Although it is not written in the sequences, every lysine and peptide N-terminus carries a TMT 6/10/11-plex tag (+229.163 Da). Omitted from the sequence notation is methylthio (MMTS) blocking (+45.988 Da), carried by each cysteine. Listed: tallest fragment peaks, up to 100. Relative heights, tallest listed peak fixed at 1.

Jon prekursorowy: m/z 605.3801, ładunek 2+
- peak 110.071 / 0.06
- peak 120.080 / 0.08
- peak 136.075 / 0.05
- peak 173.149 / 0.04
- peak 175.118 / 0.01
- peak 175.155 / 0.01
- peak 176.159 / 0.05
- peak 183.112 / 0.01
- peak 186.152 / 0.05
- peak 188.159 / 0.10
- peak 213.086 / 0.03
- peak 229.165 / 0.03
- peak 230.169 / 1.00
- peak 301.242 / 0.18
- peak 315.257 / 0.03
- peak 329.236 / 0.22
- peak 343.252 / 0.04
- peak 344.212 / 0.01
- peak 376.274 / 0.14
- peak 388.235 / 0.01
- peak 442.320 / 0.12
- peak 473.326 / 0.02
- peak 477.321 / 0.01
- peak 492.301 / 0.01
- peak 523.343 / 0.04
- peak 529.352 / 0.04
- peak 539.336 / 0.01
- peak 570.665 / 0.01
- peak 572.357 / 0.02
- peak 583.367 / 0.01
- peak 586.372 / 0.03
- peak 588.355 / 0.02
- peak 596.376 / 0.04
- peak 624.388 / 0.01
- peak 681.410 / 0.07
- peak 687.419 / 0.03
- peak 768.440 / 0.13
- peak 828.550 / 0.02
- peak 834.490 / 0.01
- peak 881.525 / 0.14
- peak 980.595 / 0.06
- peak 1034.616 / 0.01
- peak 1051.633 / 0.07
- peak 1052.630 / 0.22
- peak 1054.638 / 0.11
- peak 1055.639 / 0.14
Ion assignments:
376.27	y(1) +K
523.34	y(2) +F
624.39	y(3) +T
681.41	y(4) +G
768.44	y(5) +S
881.53	y(6) +L
329.24	b(1) +V
442.32	b(2) +L
529.35	b(3) +S
586.37	b(4) +G
687.42	b(5) +T
834.49	b(6) +F
301.24	a(1)
596.38	parent-H2O++
120.08	imm F
230.17	intact tag
Possible sequences: {"VLSGTFK": "secure, 99%"}
Modified residues: only the fixed ones | Elemental formula: C51[13C]8H98N10[15N]2O14 | Calculated monoisotopic mass: 1208.7535 Da | Matched intensity: 64% | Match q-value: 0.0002 | Observed mass: 1208.746 Da

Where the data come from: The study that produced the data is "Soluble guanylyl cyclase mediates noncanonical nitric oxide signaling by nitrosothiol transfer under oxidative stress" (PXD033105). Species in the dataset: Mus musculus and Rattus norvegicus. Proteolysis: trypsin. Recorded on Q Exactive HF.